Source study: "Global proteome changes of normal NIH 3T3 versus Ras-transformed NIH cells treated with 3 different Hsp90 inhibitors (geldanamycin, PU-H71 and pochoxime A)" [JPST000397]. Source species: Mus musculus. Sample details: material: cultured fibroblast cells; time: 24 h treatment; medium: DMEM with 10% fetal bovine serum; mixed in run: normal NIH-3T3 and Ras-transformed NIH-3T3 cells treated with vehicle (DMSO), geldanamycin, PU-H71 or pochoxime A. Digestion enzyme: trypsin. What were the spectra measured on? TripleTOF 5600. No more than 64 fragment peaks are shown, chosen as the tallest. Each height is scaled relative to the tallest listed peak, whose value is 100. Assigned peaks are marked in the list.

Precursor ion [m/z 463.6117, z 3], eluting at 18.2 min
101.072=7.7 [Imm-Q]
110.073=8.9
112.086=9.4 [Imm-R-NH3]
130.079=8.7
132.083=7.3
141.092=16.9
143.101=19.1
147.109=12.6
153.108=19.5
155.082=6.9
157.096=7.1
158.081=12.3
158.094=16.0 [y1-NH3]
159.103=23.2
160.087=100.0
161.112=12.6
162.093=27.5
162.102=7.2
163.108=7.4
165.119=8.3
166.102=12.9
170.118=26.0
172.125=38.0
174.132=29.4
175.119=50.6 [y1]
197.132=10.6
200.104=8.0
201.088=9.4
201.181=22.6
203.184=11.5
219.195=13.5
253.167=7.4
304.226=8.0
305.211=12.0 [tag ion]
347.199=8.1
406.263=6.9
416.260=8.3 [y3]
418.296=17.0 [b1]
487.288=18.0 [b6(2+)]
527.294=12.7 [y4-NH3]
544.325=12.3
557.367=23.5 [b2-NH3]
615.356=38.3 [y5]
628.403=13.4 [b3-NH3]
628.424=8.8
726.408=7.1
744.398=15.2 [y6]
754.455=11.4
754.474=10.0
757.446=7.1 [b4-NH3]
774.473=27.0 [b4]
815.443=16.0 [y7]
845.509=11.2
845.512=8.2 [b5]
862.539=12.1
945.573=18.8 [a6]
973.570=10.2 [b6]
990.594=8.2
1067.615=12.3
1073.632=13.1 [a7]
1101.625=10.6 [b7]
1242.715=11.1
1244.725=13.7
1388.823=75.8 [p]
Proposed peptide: [+304.2054]-LRAEAQQLR (99%)
Calculated mass: 1387.8203 Da; Error: -5.0 ppm; Source protein: Hsp90 co-chaperone Cdc37 (Cdc37, Q61081); Species: Mus musculus